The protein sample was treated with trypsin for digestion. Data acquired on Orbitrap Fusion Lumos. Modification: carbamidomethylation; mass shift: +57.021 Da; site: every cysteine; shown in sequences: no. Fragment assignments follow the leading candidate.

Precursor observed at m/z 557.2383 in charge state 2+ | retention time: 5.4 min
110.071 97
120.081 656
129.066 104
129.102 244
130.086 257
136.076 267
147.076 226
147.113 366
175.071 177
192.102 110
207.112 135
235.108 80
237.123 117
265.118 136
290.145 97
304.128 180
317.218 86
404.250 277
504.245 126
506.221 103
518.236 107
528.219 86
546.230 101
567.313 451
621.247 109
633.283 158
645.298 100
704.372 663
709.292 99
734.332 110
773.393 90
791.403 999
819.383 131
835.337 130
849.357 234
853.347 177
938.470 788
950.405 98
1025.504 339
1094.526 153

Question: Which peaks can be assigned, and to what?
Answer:
y2 290.145
y4 506.221
y5 621.247
y6 734.332
y7 849.357
y8 950.405
b2 265.118
a2 237.123
immonium Y 136.076

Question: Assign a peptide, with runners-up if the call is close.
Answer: YTDLDTDDR
How sure: confident, 99%
Other possibilities: none close

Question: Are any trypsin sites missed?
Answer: The peptide contains none.

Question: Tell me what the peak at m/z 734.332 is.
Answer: The peak at m/z 734.332 is the ion y6, which here means the last 6 residues (LDTDDR), charge 1+.

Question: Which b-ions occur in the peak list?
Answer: b2.